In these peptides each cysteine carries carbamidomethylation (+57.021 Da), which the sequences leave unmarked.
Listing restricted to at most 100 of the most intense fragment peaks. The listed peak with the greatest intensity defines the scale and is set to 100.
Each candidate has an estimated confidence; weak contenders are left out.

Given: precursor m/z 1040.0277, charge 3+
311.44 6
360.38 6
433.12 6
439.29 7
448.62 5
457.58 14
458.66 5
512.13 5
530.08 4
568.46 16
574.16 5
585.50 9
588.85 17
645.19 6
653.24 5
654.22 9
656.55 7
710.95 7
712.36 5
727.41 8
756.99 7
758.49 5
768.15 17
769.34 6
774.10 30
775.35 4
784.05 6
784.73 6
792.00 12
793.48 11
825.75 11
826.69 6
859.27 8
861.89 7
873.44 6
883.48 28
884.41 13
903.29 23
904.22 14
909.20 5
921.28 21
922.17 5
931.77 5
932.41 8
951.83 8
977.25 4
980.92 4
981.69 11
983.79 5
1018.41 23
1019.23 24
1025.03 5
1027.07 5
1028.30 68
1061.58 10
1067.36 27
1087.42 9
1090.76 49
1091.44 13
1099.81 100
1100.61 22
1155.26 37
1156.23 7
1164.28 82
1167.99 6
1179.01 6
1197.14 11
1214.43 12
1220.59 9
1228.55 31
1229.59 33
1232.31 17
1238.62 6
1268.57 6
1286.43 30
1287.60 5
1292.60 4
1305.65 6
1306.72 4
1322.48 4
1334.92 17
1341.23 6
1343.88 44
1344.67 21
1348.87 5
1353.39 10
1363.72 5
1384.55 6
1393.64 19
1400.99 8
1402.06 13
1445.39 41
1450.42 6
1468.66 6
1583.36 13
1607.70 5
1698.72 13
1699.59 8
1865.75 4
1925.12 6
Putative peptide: DDSDDDEEDSDDDDDDEDM(ox)EEAKPAAAK
Certainty: 99%
Modified residues: oxidation on M19 | Elemental formula: C117H172N30O68S | Precursor neutral mass: 3117.061 Da
Labelled peaks:
360.38: y4
433.12: b4
439.29: y5-H2O
530.08: b5-H2O
568.46: y6-NH3
585.50: y6
588.85: y11++
645.19: b6-H2O
656.55: y7
710.95: y13++
768.15: y14++
774.10: b7-H2O
792.00: b7 or b14++
825.75: y15++
883.48: y16++
903.29: b8-H2O
904.22: b8-H2O isotope
921.28: b8
922.17: b8 isotope
1018.41: b9-H2O
1061.58: y10
1099.81: y20++
1164.28: y21++
1228.55: y22++
1232.31: b21++
1286.43: y23++
1305.65: y12
1306.72: y12 isotope
1322.48: b23-H2O++
1343.88: y24++
1353.39: b12
1400.99: y25++
1450.42: b13-H2O
1583.36: b14

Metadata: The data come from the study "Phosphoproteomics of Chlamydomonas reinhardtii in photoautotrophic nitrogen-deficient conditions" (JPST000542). Sample details: organism: Chlamydomonas reinhardtii; material: cells; genotype: tar1-1 mutant; medium: photoautotrophic, nitrogen-deficient, air with 5% CO2. Protease for the digest: trypsin. Measurements were performed with LTQ Orbitrap as the instrument. Low-resolution MS/MS; allow 0.5 m/z on fragment masses.